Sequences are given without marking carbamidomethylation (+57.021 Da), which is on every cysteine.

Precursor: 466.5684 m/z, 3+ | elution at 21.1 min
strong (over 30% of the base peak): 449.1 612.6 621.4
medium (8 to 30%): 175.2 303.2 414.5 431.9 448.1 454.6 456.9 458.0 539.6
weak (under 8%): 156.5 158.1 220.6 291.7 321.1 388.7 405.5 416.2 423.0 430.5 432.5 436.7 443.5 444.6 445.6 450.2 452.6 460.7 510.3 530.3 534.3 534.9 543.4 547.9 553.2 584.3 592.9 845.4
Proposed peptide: GVGVRDFNSYGAR
Confidence in the match: 0.99
Modified residues: none; Monoisotopic mass: 1396.6848 Da; Precursor mass error: -1.0 ppm; Species: Trichococcus patagoniensis; Neutral mass: 1396.683 Da; Order not fixed by the main ion series: G1-V2, R5-D6, F7-N8, S9-Y10, G11-A12
Assigned peaks: y1+ +R at 175.2, y3+ +GA at 303.2, y5+ +SY at 553.2, y9++ at 543.4, y10++ +V at 592.9, y11++ +G at 621.4, b6+ at 584.3, b8+ +FN at 845.4, b12++ at 612.6, y1-NH3+ at 158.1, y4-NH3+ at 449.1, b8-H2O++ at 414.5, b9-H2O++ at 458.0, y4-NH3+ isotope at 450.2

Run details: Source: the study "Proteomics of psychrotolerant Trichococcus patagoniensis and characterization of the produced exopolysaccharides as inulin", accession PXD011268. Sample source (organism): Trichococcus patagoniensis. Sample details: strain: DSM 18806T; material: cells; treatment: growth at 30 °C; extract: French press lysate, in-gel tryptic digest; fraction: gel slice a. Digested with trypsin. The mass spectrometer used was LTQ Orbitrap, with CID as the fragmentation method. Fragment masses are of low resolution, good to about 0.5 m/z.